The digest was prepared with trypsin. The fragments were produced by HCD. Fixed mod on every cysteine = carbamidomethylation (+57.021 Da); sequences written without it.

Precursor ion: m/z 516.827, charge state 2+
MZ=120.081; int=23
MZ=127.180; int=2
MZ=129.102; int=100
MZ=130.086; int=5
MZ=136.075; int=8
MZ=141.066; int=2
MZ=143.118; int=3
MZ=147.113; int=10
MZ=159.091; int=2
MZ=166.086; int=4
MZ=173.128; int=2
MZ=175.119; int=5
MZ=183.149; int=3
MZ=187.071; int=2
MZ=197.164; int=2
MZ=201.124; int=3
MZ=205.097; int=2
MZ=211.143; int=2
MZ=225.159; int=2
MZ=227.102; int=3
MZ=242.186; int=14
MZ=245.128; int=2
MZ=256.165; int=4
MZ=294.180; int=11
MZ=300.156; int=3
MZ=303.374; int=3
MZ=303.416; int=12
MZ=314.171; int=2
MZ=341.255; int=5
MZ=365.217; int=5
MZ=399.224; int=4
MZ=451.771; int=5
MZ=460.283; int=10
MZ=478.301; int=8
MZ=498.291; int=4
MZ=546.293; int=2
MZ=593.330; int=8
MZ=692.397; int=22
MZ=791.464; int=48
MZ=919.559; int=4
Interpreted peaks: 147.113: y1, 294.180: y2, 365.217: y3, 478.301: y4, 593.330: y5, 692.397: y6, 791.464: y7, 919.559: y8, 460.283: y8++, 242.186: b2, 341.255: b3, 129.102: y1-H2O, 130.086: y1-NH3, 451.771: y8-NH3++, 225.159: b2-NH3, 300.156: internal DLA, 314.171: internal VVD, 399.224: internal VDLA, 120.081: imm. F
First choice: LKVVDLAFK (confidence 0.99)
Modified residues: none; Theoretical neutral mass: 1031.6379 Da; Share of listed intensity explained: 80%; Bonds covered: 8 of 8; Measured neutral mass: 1031.639 Da